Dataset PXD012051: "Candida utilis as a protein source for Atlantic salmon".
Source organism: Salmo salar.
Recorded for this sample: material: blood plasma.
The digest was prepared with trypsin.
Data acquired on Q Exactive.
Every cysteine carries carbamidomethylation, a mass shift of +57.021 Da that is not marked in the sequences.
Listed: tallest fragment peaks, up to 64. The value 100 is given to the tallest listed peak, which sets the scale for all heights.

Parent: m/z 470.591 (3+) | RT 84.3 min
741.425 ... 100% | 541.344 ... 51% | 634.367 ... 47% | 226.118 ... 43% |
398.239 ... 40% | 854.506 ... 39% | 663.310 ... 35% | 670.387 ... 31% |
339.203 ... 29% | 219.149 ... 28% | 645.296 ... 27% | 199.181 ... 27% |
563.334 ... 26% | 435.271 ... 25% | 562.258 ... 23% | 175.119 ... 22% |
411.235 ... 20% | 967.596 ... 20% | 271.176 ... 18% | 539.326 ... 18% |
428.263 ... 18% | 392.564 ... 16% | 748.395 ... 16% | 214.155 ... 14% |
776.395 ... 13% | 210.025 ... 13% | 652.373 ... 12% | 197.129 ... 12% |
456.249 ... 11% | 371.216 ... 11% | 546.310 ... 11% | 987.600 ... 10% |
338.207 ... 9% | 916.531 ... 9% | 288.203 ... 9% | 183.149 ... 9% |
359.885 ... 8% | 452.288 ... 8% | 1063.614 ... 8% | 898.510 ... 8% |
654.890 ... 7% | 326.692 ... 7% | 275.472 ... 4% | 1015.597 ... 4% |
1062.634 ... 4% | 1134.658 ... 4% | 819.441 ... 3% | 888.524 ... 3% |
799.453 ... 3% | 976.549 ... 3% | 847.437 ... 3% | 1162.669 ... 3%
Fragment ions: y1 = 175.119, y2 = 288.203, y3 = 435.271, y4 = 563.334, y5 = 634.367, b4 = 562.258, b5 = 663.310, b6 = 776.395, b7 = 847.437, y2-NH3 = 271.176, y4-NH3 = 546.310, b5-H2O = 645.296, a6 = 748.395, a7 = 819.441
Rank 1: RFEETLAQFIR (confident, 99%)
Modified residues: none
Calculated mass: 1408.7463 Da
Bonds covered: 7 of 10
Neutral mass: 1408.751 Da